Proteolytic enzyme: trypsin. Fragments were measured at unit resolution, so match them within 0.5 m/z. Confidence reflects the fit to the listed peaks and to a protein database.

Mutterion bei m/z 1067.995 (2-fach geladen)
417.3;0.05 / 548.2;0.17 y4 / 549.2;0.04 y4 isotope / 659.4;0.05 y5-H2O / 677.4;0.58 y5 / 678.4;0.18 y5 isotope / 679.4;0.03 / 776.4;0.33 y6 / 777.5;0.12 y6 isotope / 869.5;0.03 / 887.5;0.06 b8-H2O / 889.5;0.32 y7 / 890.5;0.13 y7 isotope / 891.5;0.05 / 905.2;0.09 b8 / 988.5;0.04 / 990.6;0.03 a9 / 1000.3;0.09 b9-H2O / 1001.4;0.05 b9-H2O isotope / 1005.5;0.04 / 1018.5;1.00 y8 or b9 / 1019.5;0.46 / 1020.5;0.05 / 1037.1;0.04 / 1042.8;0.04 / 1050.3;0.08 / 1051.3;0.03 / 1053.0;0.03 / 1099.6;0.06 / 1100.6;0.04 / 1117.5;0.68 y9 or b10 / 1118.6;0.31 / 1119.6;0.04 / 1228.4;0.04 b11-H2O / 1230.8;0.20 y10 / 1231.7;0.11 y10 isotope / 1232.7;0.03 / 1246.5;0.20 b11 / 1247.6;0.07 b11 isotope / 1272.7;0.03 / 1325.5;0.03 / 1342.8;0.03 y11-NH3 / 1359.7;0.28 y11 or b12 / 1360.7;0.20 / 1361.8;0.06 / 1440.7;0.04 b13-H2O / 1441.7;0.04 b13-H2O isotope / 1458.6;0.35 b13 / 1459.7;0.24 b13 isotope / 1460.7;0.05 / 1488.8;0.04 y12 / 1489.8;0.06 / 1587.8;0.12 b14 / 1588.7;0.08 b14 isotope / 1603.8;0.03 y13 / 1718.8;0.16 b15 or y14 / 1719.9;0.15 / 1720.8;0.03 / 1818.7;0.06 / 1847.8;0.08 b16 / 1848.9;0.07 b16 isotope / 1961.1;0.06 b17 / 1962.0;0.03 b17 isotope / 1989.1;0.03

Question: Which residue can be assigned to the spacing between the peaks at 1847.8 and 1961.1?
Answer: The difference is 113.3, which corresponds to leucine or isoleucine (L/I), residue mass 113.1.

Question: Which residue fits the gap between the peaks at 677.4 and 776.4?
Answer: The step is 99.0; valine (V) has residue mass 99.1 and matches it.

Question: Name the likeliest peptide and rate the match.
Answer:
1. ADMVDDEELVELVEMEIR 0.99

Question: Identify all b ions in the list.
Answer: b8, b11, b13, b14, b16 and b17.